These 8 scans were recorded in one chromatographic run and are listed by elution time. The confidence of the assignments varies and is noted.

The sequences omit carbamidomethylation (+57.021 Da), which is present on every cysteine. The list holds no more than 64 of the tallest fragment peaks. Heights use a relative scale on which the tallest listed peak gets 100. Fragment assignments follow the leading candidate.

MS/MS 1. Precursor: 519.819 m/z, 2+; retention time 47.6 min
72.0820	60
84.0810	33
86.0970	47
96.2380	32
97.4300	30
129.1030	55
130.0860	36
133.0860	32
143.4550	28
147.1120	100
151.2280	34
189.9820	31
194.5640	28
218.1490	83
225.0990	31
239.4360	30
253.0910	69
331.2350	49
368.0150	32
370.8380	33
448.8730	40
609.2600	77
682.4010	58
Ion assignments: nothing assigned
Peptide: unassigned

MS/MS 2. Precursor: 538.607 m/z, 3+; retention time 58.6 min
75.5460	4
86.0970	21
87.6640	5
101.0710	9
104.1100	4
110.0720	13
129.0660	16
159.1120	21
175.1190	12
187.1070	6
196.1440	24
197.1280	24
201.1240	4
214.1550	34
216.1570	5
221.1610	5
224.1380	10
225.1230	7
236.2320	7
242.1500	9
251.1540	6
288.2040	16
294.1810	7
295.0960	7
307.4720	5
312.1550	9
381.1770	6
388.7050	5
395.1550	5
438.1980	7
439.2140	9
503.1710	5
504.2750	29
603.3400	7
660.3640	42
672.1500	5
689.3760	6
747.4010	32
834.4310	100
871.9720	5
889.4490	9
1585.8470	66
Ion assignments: nothing assigned
Peptide: none found

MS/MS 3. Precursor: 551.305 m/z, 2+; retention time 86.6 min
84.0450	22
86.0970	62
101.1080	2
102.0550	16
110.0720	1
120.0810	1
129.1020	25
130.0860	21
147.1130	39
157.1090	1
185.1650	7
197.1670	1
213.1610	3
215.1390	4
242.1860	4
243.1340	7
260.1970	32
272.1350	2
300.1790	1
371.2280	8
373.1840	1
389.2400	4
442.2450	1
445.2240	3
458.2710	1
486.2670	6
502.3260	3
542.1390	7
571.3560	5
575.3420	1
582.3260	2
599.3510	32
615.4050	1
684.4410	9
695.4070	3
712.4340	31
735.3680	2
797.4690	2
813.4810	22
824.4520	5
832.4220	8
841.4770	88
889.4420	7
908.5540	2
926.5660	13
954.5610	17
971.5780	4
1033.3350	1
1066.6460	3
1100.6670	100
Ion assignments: [(147.1130, "y1+"), (260.1970, "y2+"), (575.3420, "y5+"), (735.3680, "y6+"), (832.4220, "y7+"), (889.4420, "y8+"), (445.2240, "y8++"), (213.1610, "b2+"), (129.1020, "y1-H2O+"), (130.0860, "y1-NH3+"), (185.1650, "a2+"), (242.1860, "a3+"), (86.0970, "L/I immonium"), (101.1080, "K immonium")]
Peptide: VLGPCSDILK
ID confidence: 0.85
Elemental formula: C48H84N12O15S; Calculated mass: 1100.5900 Da; Cleavages seen: 6 of 9

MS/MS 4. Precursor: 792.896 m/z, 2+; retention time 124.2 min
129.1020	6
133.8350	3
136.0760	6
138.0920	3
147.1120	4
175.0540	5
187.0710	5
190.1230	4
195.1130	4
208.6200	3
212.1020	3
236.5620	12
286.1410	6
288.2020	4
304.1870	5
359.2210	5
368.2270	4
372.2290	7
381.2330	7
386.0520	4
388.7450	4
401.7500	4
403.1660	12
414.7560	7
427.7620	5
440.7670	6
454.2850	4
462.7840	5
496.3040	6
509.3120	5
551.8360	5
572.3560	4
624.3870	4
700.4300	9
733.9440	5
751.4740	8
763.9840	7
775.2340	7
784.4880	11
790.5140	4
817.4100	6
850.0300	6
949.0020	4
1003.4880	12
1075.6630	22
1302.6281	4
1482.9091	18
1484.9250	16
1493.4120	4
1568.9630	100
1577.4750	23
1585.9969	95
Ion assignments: nothing assigned
Peptide: unassigned

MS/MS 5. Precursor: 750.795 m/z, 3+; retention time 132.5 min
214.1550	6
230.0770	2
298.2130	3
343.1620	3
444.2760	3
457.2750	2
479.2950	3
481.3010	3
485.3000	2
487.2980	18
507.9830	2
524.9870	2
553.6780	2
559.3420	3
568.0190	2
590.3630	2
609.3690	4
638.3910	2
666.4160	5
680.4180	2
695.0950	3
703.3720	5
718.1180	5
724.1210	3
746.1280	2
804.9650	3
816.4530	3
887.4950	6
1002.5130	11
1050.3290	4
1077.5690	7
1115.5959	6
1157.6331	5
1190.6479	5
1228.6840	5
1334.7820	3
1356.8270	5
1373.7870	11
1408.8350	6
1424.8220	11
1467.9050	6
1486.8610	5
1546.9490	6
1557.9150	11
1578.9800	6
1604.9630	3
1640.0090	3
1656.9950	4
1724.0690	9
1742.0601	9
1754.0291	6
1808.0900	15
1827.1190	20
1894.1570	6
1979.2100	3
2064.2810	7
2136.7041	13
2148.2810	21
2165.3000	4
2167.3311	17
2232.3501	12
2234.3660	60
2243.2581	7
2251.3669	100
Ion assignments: nothing assigned
Peptide: unassigned
A peptide near this m/z would explain some peaks: QIGSVIRNPEILAIAPVLLDALTDPSRK (4+, m/z 750.69): y4+ 487.2980, y6+ 703.3720, y7+ 816.4530, y8+ 887.4950, y11+ 1228.6840

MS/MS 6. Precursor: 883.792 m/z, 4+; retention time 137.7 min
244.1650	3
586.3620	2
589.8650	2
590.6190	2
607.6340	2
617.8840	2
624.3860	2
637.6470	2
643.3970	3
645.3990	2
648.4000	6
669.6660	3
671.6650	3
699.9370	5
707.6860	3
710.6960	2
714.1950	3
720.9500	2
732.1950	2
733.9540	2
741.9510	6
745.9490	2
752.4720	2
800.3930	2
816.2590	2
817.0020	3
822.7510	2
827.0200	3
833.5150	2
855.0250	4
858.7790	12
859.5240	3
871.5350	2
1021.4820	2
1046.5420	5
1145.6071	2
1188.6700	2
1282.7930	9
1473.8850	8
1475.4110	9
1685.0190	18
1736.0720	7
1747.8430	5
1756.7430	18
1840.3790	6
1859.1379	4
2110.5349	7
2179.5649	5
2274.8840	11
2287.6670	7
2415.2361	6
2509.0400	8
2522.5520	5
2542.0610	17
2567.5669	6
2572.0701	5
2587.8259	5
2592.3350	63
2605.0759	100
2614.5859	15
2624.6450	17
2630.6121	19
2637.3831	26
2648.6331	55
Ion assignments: nothing assigned
Peptide: no peptide assigned

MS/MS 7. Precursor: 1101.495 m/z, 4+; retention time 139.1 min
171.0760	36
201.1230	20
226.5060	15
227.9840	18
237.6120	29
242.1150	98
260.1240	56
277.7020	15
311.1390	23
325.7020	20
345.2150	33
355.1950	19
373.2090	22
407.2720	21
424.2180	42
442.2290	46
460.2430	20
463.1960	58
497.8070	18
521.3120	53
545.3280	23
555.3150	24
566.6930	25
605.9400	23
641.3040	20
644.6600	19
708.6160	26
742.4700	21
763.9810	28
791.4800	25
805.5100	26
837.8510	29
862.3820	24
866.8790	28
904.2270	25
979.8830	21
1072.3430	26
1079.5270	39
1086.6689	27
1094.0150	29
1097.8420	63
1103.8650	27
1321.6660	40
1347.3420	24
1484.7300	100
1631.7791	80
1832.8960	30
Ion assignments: nothing assigned
Peptide: no reliable match

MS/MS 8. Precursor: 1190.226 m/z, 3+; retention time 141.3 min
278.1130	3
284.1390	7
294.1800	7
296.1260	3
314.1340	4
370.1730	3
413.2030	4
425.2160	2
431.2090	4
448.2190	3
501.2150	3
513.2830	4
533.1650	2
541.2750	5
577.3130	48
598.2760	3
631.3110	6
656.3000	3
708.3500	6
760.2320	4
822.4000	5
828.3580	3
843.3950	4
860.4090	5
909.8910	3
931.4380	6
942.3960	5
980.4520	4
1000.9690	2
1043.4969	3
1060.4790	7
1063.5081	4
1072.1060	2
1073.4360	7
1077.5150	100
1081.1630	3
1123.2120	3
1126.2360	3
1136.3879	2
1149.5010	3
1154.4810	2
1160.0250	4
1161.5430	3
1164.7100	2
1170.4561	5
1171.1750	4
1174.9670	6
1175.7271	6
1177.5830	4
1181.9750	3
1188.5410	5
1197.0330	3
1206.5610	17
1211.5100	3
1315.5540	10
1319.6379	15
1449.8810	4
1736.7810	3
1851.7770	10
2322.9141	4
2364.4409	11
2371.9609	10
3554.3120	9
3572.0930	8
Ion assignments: nothing assigned
Peptide: no confident match

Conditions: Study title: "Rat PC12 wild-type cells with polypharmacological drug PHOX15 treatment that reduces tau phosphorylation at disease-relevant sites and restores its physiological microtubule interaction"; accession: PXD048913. The sample material stems from Rattus norvegicus. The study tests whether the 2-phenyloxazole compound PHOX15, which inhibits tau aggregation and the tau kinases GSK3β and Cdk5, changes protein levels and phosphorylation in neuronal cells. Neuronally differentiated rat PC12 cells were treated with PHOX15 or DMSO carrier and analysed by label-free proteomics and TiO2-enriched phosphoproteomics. Digestion of the proteins employed trypsin. Instrument of acquisition: Q Exactive.